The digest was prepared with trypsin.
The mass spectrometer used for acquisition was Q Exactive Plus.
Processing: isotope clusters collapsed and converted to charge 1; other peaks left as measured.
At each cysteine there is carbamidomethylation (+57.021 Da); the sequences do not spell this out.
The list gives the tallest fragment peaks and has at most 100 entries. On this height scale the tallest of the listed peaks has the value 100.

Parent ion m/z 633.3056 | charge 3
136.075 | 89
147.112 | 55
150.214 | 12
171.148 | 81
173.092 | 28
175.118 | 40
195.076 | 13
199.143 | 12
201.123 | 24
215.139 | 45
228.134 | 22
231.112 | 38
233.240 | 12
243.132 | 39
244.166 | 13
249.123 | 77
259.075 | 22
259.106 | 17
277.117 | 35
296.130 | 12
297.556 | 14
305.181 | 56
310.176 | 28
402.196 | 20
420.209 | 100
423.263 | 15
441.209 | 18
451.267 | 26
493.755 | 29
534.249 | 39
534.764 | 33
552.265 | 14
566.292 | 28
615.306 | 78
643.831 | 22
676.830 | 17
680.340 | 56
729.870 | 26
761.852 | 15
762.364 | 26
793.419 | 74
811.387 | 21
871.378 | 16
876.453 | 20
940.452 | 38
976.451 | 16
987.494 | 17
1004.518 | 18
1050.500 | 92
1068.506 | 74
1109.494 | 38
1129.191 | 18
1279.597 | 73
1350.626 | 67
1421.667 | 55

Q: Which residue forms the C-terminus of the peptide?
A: Lysine, i.e. K.

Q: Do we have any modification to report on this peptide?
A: The answer is yes: oxidation on M12.

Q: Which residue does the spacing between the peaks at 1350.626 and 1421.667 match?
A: Delta = 71.041; match: alanine (A) (residue mass 71.037).

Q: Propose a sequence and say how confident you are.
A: EFVTAAGITHGM[+15.9949]DELYK - almost certain

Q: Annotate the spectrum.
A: Imm-Y 136.075, y1 147.112, a2 249.123, b2-H2O 259.106, b2 277.117, y2 310.176, y3 423.263, y14++ 761.852, y15++ 811.387, y7 871.378, y9 1109.494, y11 1279.597, y12 1350.626, y13 1421.667